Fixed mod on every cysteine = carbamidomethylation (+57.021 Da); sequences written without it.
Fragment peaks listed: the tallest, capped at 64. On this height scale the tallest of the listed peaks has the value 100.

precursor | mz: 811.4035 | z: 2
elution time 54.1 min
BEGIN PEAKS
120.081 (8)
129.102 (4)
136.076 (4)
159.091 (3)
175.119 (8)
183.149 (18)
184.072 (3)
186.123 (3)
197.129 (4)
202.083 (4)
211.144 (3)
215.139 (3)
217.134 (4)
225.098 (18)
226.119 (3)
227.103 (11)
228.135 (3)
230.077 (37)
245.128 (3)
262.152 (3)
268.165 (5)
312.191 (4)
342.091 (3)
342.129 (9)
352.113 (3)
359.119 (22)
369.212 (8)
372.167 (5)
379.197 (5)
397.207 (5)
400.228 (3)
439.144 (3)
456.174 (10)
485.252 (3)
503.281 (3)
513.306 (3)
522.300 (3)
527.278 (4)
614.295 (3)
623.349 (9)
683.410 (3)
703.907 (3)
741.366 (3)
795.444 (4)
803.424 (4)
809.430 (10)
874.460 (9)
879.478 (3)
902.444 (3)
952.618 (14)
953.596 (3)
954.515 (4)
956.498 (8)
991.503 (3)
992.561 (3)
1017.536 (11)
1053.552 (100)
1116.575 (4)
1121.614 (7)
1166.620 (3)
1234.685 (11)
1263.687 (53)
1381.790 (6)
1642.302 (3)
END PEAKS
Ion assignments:
- y1 +R, 175.119
- y2 +S, 262.152
- y4 +FL, 522.300
- y5 +T, 623.349
- y6 +W, 809.430
- y7 +F, 956.498
- y8 +P, 1053.552
- y8++, 527.278
- y10 +PI, 1263.687
- b2 +ND, 230.077
- b3 +E, 359.119
- b4 +P, 456.174
- b3-NH3, 342.091
- b4-NH3, 439.144
- a2, 202.083
- PI-CO internal, 183.149
- PI internal, 211.144
- PF-CO internal, 217.134
- EP internal, 227.103
- PF internal, 245.128
- DEP internal, 342.129
- Imm-F, 120.081
- Imm-W, 159.091
Best hit: NDEPIPFWTFLSR
Probability correct: 99%
Other contenders: nothing close
PTMs: none
Elemental formula: C77H108N18O21
Calculated mass: 1620.7936 Da
Mass error: -0.7 ppm
Backbone bonds with an ion: 10 of 12
Source protein: Sterol-4-alpha-carboxylate 3-dehydrogenase, decarboxylating (NSDHL, Q15738)
Protein positions: 269-281
Observed mass: 1620.792 Da
Order taken from the database: N1-D2, F10-L11

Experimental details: In terms of species, the sample is from Homo sapiens. Recorded for this sample: run type: fraction series; strain: Hep3B; material: cells; health: hepatocellular carcinoma; method: Q Exactive, data-dependent LC-MS/MS; fraction: fraction 17. Ion dissociation was performed by HCD.